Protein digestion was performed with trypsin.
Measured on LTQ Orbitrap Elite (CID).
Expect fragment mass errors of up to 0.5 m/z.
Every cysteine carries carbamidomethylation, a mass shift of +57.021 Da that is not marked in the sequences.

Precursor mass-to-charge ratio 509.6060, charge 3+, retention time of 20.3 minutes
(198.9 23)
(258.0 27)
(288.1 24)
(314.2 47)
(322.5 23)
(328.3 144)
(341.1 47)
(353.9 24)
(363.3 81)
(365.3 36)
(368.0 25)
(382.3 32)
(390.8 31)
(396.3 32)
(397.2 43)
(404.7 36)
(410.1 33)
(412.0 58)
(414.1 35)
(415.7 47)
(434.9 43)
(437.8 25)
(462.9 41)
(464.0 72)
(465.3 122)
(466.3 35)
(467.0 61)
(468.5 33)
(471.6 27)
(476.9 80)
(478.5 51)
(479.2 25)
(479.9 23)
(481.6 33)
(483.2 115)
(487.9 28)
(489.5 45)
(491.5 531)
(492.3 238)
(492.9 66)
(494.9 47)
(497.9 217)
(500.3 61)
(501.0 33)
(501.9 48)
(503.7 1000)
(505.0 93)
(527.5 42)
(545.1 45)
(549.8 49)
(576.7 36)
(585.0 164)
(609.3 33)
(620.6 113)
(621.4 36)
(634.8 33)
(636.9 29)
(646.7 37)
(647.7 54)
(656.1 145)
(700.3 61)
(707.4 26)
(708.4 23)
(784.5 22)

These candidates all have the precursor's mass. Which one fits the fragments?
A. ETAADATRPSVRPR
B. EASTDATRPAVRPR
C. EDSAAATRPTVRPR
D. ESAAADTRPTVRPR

D, peptide ESAAADTRPTVRPR.

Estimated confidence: 99%
Peak assignments:
mz,ion
503.7,precursor-H2O^3+
491.5,y8^2+ or b10-H2O^2+
585.0,y10^2+
656.1,y12^2+
328.3,y8^3+
483.2,y8-H2O^2+ or y8-NH3^2+
620.6,y11^2+
363.3,y6^2+
288.1,b3